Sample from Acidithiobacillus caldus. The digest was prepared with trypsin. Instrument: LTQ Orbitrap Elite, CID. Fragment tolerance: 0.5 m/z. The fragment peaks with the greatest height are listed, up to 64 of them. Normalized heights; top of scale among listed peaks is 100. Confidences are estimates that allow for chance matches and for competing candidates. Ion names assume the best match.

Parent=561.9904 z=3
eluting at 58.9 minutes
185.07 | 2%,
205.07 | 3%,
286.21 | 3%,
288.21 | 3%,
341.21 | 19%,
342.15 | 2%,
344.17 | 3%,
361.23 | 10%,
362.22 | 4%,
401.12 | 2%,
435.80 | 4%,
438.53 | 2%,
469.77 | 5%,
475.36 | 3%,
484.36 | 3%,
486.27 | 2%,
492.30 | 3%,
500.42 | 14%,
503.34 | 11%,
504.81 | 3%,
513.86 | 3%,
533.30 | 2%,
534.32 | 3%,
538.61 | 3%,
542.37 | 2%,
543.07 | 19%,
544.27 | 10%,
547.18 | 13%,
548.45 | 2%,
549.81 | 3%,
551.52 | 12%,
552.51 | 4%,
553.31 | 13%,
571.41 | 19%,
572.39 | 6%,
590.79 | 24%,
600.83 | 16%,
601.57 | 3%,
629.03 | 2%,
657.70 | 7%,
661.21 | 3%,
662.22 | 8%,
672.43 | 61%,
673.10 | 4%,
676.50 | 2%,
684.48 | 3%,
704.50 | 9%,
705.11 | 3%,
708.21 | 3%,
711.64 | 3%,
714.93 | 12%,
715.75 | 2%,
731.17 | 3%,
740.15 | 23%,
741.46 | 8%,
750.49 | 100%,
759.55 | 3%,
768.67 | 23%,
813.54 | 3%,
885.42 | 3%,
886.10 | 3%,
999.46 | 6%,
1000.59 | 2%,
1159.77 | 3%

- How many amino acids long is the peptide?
  A total of 15 residues.

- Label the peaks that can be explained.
  341.21 = y(3)+ +PPK | 740.15 = y(6)+ +RKD | 600.83 = y(10)++ | 714.93 = y(12)++ +DL | 750.49 = y(13)++ +A | 185.07 = b(2)+ +AI | 484.36 = b(5)+ +ADL | 672.43 = b(12)++ | 741.46 = y(13)-H2O++

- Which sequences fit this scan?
  AIADLIAEFRKDPPK (very high, 99%)